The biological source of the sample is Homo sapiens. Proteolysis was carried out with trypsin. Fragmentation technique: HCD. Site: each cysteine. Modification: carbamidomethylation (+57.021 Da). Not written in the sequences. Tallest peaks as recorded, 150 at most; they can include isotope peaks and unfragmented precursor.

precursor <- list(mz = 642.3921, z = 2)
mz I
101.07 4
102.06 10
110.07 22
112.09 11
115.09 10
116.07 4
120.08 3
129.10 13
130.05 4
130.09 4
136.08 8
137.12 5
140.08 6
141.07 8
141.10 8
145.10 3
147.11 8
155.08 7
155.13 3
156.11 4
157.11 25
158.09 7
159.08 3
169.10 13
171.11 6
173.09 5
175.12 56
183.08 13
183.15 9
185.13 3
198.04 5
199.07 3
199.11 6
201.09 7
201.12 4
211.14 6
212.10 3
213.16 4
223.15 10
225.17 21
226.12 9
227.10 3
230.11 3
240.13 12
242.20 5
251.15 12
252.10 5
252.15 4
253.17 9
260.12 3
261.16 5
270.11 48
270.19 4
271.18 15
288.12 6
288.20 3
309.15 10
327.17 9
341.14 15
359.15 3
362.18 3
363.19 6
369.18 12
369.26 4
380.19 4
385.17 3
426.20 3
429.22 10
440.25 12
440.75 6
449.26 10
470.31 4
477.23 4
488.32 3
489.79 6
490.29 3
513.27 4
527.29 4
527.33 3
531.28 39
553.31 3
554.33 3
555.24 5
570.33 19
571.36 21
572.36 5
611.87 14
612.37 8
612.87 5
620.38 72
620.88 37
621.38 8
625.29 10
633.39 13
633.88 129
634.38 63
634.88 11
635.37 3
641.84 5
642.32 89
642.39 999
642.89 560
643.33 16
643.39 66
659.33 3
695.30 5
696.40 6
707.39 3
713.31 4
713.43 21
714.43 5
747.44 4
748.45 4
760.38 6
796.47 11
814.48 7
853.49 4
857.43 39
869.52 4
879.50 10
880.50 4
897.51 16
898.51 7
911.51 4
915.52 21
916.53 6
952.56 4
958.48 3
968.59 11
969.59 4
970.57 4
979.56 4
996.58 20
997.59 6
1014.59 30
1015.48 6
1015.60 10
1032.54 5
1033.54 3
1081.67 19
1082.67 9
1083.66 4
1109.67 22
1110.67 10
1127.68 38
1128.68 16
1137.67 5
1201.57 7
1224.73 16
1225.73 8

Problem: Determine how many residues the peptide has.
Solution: A total of 11 residues.

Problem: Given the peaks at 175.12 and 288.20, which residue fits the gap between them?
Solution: The two peaks differ by 113.08; this matches leucine or isoleucine (L/I), residue mass 113.08.

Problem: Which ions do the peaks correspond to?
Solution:
  101.07 immonium Q
  112.09 immonium R-NH3
  157.11 y1-H2O+
  158.09 y1-NH3+
  175.12 y1+
  242.20 a2+
  253.17 b2-NH3+
  270.19 b2+
  271.18 y2-NH3+
  288.20 y2+
  309.15 int TPQ-H2O
  327.17 int TPQ
  369.26 b3+
  440.25 b8-H2O++
  440.75 b8-H2O++ isotope
  449.26 b8++
  470.31 b4+
  488.32 y4+
  489.79 b9-H2O++
  490.29 b9-H2O++ isotope
  554.33 b5-NH3+
  571.36 b5+
  572.36 b5+ isotope
  633.39 p-H2O++
  633.88 p-NH3++
  634.38 p-NH3++ isotope
  634.88 p-NH3++ 2nd isotope
  642.39 p++
  642.89 p++ isotope
  643.39 p++ 2nd isotope
  696.40 y6-NH3+
  713.43 y6+
  714.43 y6+ isotope
  796.47 b7+
  814.48 y7+
  869.52 a8+
  879.50 b8-H2O+
  880.50 b8-H2O+ isotope
  897.51 b8+
  898.51 b8+ isotope
  915.52 y8+
  916.53 y8+ isotope
  968.59 a9+
  969.59 a9+ isotope
  979.56 b9-NH3+
  996.58 b9+
  997.59 b9+ isotope
  1014.59 y9+
  1015.60 y9+ isotope
  1081.67 a10+
  1082.67 a10+ isotope
  1109.67 b10+
  1110.67 b10+ isotope
  1127.68 y10+
  1128.68 y10+ isotope

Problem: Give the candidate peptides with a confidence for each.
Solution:
- RIVTTPQTVLR (prob. 99%)

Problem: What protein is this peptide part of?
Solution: Large ribosomal subunit protein bL21m (MRPL21, Q7Z2W9), residues 184 to 194.